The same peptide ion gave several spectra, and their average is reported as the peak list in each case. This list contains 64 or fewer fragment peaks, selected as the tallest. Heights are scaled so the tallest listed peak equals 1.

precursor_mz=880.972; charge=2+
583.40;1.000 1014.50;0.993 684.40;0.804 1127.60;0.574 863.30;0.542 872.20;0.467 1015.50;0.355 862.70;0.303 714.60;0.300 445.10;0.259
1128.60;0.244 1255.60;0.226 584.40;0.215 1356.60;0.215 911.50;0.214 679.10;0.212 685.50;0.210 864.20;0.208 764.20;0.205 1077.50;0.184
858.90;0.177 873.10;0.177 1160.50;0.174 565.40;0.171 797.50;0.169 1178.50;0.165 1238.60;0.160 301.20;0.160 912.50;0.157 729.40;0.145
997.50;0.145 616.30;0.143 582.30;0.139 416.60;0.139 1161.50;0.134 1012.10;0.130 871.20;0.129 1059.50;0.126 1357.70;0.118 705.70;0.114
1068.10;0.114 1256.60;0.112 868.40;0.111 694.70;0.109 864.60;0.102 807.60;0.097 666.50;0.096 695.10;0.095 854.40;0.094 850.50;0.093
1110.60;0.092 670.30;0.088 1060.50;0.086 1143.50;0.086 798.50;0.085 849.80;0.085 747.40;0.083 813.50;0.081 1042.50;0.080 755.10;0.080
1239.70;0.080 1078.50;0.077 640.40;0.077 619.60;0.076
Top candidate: FSVATQICNITPGKGPK
Probability: 0.99
Could also be: none found
Modified residues: none
Calculated monoisotopic mass: 1759.9291 Da
Explained intensity: 69%
Stretches of unproven order: S2-V3, P12-K14, G15-K17
Annotation:
583.40;1.000[y6] 1014.50;0.993[y10] 684.40;0.804[y7] 1127.60;0.574[y11] 863.30;0.542[?] 872.20;0.467[precursor-18^2] 1015.50;0.355[y10 iso1] 862.70;0.303[?] 714.60;0.300[y14^2] 445.10;0.259[?]
1128.60;0.244[y11 iso1] 1255.60;0.226[y12] 584.40;0.215[y6 iso1] 1356.60;0.215[y13] 911.50;0.214[y9] 679.10;0.212[y13^2] 685.50;0.210[y7 iso1] 864.20;0.208[?] 764.20;0.205[?] 1077.50;0.184[b10]
858.90;0.177[?] 873.10;0.177[?] 1160.50;0.174[b11-18] 565.40;0.171[y6-18] 797.50;0.169[y8] 1178.50;0.165[b11] 1238.60;0.160[y12-17] 301.20;0.160[y3] 912.50;0.157[y9 iso1] 729.40;0.145[b7-18]
997.50;0.145[y10-17] 616.30;0.143[b6-18] 582.30;0.139[?] 416.60;0.139[?] 1161.50;0.134[?] 1012.10;0.130[?] 871.20;0.129[?] 1059.50;0.126[b10-18] 1357.70;0.118[y13 iso1] 705.70;0.114[?]
1068.10;0.114[?] 1256.60;0.112[y12 iso1] 868.40;0.111[?] 694.70;0.109[?] 864.60;0.102[?] 807.60;0.097[y16^2] 666.50;0.096[?] 695.10;0.095[?] 854.40;0.094[?] 850.50;0.093[b8]
1110.60;0.092[y11-17] 670.30;0.088[?] 1060.50;0.086[?] 1143.50;0.086[?] 798.50;0.085[y8 iso1] 849.80;0.085[?] 747.40;0.083[b7] 813.50;0.081[?] 1042.50;0.080[?] 755.10;0.080[y15-18^2]
1239.70;0.080[y12-17 iso1] 1078.50;0.077[b10 iso1] 640.40;0.077[?] 619.60;0.076[y12-18^2]

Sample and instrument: Source species: Rattus norvegicus. Fragmentation technique: CID. Fragments were measured at unit resolution, so match them within 0.5 m/z.